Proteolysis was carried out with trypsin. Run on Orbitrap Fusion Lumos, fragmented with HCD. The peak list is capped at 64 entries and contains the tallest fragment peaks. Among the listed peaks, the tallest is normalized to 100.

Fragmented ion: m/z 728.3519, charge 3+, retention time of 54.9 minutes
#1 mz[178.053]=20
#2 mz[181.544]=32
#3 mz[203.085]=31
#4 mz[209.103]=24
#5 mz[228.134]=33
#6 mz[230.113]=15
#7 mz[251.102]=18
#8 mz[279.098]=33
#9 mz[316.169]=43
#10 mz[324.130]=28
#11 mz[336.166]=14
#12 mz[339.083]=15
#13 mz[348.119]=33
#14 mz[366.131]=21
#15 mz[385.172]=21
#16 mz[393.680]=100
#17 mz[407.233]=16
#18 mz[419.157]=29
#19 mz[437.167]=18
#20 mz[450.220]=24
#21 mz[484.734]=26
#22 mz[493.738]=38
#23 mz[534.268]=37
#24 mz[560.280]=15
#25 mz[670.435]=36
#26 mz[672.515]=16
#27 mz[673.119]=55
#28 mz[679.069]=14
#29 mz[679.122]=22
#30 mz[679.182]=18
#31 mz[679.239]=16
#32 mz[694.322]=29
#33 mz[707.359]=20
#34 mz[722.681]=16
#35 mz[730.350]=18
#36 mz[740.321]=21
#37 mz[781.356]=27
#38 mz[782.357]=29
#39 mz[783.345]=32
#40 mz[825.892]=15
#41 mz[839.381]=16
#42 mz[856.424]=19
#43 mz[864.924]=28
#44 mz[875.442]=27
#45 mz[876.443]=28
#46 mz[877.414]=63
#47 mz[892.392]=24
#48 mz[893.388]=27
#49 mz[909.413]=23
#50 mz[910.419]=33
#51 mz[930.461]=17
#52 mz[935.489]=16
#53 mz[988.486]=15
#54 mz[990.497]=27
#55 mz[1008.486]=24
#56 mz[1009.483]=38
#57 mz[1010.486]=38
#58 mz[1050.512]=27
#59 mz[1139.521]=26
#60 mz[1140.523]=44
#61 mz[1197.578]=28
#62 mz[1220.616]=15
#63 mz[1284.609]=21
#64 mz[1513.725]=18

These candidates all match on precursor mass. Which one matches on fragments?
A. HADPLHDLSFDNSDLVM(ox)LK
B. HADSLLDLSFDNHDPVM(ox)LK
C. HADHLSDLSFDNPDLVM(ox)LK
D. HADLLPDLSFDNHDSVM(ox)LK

Answer: A, HADPLHDLSFDNSDLVM(ox)LK. Number of matched b and y ions: 14 for A, 5 for B, 5 for C and 5 for D.

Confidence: firm
Annotation: y3 (407.233), y8 (935.489), y9 (1050.512), y10 (1197.578), y11 (1284.609), y16^2+ (930.461), b2 (209.103), b3 (324.130), b5 (534.268), b6^2+ (336.166), b7^2+ (393.680), b8^2+ (450.220), b9^2+ (493.738), b15^2+ (839.381), y11-CH4SO (1220.616), b9-H2O^2+ (484.734), precursor-NH3^3+ (722.681)
Probable co-eluting peptide: MAIMVQSPMFDGK (2+), giving b2 (203.085), b3 (316.169), y6 (694.322), y7 (781.356), y8 (909.413), y9 (1008.486), y10 (1139.521)